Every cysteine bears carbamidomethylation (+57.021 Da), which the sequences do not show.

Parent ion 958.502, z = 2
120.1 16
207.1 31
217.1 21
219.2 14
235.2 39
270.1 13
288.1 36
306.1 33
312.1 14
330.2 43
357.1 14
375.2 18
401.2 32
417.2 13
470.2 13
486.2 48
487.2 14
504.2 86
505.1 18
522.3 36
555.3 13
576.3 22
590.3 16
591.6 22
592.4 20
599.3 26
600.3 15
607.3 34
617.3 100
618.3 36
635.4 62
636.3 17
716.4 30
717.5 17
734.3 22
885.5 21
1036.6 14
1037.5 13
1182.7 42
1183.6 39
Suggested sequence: SFASDLIPTVTAHLNMAK
Chance of being right: 90%
Modifications: none
Formula: C85H138N22O26S
Monoisotopic mass: 1914.9873 Da
Matched intensity: 34%
Bonds covered: 5 of 17
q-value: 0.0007
Observed mass: 1914.989 Da
Residues the ladder does not order: S1-F2, S4-I7, P8-V10, T11-H13, L14-K18
Assigned peaks: y11 1182.7, y11 isotope 1183.6, b2 235.2, b3-18 288.1, b3 306.1, a2 207.1, b7-18 716.4, b7 734.3, y5 576.3, b2-18 217.1, y8 885.5, b4-18 375.2, b7-18 isotope 717.5, immonium F 120.1

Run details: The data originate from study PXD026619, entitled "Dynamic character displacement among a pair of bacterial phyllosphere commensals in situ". The study covers Rhizobium sp. Leaf68 and Sphingomonas sp. Leaf257. Two leaf commensal bacteria, Sphingomonas Leaf257 and Rhizobium Leaf68, were recovered from Arabidopsis phyllosphere after mono- or co-colonization and their proteomes compared. Growth on agar served as a reference to in planta conditions. The aim was to test whether co-occurrence shifts proteome allocation. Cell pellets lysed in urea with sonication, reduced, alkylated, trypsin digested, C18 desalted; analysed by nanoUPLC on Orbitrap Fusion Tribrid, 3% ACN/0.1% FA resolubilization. Digested with trypsin. The spectra come from Orbitrap Fusion, and fragmentation was by HCD. Low-resolution MS/MS; allow 0.5 m/z on fragment masses.